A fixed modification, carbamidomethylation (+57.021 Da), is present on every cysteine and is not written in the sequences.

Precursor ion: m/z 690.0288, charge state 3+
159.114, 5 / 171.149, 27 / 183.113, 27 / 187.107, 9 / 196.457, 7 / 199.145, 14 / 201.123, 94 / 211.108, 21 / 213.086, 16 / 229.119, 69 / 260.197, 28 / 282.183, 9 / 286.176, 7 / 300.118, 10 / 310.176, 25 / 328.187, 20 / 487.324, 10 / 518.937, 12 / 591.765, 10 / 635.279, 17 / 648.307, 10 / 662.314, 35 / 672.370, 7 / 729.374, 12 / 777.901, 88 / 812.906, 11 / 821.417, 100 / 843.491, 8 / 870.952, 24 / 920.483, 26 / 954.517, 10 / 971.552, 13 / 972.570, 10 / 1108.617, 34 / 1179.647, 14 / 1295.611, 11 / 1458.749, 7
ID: EVVVSPDYAHQQLDNILK
Reliability: firm, 99%
Mods: none; Molecular formula: C92H146N24O30; Theoretical neutral mass: 2067.0637 Da; Backbone bonds with an ion: 11 of 17; Protein: Reticulon-like protein (RvY_14519-1, A0A1D1VRL3); Residues: 262-279; Measured neutral mass: 2067.065 Da; Order not shown by the fragments: E1-V2, D7-Y8, Q12-D14, N15-I16, L17-K18
Assigned peaks: 159.114 [VS-CO internal]; 171.149 [VV-CO internal]; 187.107 [VS internal]; 199.145 [VV internal]; 201.123 [a2]; 211.108 [b2-H2O]; 213.086 [PD internal]; 229.119 [b2]; 260.197 [y2]; 286.176 [VVS internal]; 300.118 [SPD internal]; 310.176 [b3-H2O]; 328.187 [b3]; 487.324 [y4]; 729.374 [y12 2+]; 777.901 [y13 2+]; 812.906 [y14-NH3 2+]; 821.417 [y14 2+]; 843.491 [y7]; 870.952 [y15 2+]; 920.483 [y16 2+]; 954.517 [y8-NH3]; 971.552 [y8]; 1108.617 [y9]; 1179.647 [y10]

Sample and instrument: The study's record names Ramazzottius varieornatus and Hypsibius exemplaris. Recorded for this sample: material: storage cells; treatment: starved 48 h. The protein sample was treated with trypsin for digestion. Note that the data were acquired on Orbitrap Exploris 480 with HCD fragmentation.